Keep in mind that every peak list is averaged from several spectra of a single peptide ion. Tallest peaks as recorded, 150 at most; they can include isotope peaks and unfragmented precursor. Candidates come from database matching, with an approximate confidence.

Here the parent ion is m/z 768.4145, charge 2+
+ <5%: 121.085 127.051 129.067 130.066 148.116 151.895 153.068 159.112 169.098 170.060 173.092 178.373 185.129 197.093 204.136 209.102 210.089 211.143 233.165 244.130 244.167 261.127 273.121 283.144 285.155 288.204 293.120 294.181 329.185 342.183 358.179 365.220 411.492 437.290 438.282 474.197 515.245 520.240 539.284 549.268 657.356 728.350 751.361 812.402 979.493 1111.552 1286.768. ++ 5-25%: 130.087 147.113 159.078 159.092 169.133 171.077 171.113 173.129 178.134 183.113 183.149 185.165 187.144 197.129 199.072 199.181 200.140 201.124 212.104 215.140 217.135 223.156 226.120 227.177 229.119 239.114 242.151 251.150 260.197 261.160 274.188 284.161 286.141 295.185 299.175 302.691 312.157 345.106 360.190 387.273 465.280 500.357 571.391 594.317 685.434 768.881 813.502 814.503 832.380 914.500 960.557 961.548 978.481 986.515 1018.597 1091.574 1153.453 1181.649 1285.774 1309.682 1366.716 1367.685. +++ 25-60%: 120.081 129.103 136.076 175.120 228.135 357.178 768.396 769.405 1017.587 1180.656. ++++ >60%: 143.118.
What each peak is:
y1 +R	175.120
y2 +V	274.188
y3 +I	387.273
y4 +L	500.357
y5 +A	571.391
y6 +N	685.434
y7 +Q	813.502
y8 +F	960.557
y9 +G	1017.587
y10 +Y	1180.656
y11 +E	1309.682
y12 +G	1366.716
internal-NAL	299.175
Imm-F	120.081
Imm-Y	136.076
Imm-F 13C	121.085
y7 13C	814.503
y8 13C	961.548
y9 13C	1018.597
y10 13C	1181.649
What it could be:
* [Propionyl]-LGEYGFQNALIVR (firm)
Modified residues: propionylation on the N-terminus
Theoretical neutral mass: 1534.8144 Da
Matched intensity: 28%
Bond coverage: 12 of 12
Residues the ladder does not order: none

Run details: Source species: Escherichia coli. Ion dissociation was performed by HCD.